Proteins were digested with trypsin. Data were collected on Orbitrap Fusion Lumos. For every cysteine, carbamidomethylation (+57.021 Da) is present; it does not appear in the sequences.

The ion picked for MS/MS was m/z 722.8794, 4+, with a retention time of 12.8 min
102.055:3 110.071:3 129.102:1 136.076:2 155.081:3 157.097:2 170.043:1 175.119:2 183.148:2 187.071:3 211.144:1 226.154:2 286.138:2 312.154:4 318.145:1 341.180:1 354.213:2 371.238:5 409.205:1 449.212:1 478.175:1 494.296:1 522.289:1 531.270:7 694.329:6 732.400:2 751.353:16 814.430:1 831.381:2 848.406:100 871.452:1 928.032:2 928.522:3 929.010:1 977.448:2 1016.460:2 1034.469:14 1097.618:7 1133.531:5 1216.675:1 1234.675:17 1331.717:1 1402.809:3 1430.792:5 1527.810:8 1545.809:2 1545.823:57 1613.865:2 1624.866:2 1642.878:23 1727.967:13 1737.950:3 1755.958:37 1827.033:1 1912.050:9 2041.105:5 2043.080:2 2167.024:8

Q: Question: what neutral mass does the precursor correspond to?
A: Applying (m/z − 1.00728) × 4 yields 2887.488 Da.

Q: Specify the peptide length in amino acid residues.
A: Peptide length = 27 residues.

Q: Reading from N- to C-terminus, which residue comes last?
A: The residue is arginine (R).

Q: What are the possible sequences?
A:
- KPDGTTTLGLLHPVDPIVGEPGYCPVR [99%]

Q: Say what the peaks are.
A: y1 at 175.119, y3 at 371.238, y4 at 531.270, y5 at 694.329, y6 at 751.353, y7 at 848.406, y8 at 977.448, y9 at 1034.469, y10 at 1133.531, b2 at 226.154, b3 at 341.180, b8 at 814.430, b9 at 871.452, b11 at 1097.618, b12 at 1234.675, b13 at 1331.717, b14 at 1430.792, b15 at 1545.823, b16 at 1642.878, b17 at 1755.958, b19 at 1912.050, b20 at 2041.105, b22^3+ at 732.400, y3-NH3 at 354.213, y7-NH3 at 831.381, y9-H2O at 1016.460, b12-H2O at 1216.675, b15-H2O at 1527.810, b16-H2O at 1624.866, b17-H2O at 1737.950, a14 at 1402.809, a17 at 1727.967, int(VG-CO) at 129.102, int(PG) at 155.081, int(VG) at 157.097, int(PI-CO) at 183.148, int(GE) at 187.071, int(PI) at 211.144, int(VGE) at 286.138, int(PVD) at 312.154, int(PGY) at 318.145, int(PVDP) at 409.205, int(HPVD) at 449.212, int(PGYC) at 478.175, int(PVDPI) at 522.289, imm(E) at 102.055, imm(H) at 110.071, imm(Y) at 136.076

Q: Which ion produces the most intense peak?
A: Assignment for m/z 848.406: y7, i.e. the last 7 residues (PGYCPVR), charge 1+.

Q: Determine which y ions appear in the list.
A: y1, y3, y4, y5, y6, y7, y8, y9 and y10.

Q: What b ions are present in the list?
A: b2, b3, b8, b9, b11, b12, b13, b14, b15, b16, b17, b19, b20 and b22.